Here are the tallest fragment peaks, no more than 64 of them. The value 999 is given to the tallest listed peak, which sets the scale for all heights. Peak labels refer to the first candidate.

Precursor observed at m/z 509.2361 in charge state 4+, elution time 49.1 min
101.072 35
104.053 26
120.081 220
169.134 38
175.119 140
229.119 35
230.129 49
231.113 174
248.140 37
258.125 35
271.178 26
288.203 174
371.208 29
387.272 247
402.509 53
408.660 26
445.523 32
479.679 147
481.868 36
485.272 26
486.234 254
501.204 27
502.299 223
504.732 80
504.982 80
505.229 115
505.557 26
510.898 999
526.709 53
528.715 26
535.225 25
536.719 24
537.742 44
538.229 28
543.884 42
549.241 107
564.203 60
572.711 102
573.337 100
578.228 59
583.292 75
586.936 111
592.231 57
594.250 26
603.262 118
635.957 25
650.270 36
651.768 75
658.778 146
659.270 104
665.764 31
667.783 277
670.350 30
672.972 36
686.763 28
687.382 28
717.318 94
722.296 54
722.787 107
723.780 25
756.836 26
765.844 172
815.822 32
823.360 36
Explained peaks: no assignments
Ranking: unassigned
Neutral mass: 2032.915 Da

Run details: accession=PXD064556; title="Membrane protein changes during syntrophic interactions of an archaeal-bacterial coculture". The study covers Nitratidesulfovibrio vulgaris str. Hildenborough and Methanococcus maripaludis S2. The proteins had been digested by trypsin. Fragmentation: HCD; instrument: Orbitrap Exploris 480.